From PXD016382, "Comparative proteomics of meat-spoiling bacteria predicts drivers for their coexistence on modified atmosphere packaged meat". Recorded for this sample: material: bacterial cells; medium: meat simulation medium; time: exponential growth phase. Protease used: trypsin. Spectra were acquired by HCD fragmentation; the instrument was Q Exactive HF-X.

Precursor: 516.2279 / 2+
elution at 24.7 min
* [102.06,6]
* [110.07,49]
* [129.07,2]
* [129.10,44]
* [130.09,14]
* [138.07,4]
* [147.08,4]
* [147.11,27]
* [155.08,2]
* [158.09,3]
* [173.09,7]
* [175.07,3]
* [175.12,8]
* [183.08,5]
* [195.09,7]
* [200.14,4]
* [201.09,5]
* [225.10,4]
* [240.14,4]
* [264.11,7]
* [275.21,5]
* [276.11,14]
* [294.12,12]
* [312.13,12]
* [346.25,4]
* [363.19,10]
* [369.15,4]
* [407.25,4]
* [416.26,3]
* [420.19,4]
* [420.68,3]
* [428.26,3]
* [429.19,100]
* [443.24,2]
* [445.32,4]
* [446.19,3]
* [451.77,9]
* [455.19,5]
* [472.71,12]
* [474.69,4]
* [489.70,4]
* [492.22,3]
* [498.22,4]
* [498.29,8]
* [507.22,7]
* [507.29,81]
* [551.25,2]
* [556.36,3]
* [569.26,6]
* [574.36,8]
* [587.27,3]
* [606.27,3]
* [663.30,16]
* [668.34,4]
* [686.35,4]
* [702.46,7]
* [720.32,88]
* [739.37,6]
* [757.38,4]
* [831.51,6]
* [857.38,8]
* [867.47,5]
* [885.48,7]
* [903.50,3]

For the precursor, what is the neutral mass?
1030.441 Da = 2 × (m/z − 1.00728).

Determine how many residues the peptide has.
Residue count: 10.

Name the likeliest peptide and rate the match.
* SSHGGNEGMR: 99%

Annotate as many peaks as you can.
429.19 (y8++) | 720.32 (y7+) | 110.07 (immonium H) | 663.30 (y6+) | 472.71 (y9++) | 312.13 (b3+) | 294.12 (b3-H2O+) | 363.19 (y3+) | 175.12 (y1+) | 857.38 (y8+) | 507.22 (parent-H2O++) | 195.09 (int. HG) | 102.06 (immonium E) | 147.08 (a2+) | 420.19 (y8-H2O++) | 225.10 (int. SH) | 369.15 (b4+) | 492.22 (y4+) | 420.68 (y8-NH3++) | 606.27 (y5+) | 175.07 (b2+) | 158.09 (y1-NH3+)

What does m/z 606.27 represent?
m/z 606.27: y5+, the last 5 residues (NEGMR), charge 1+.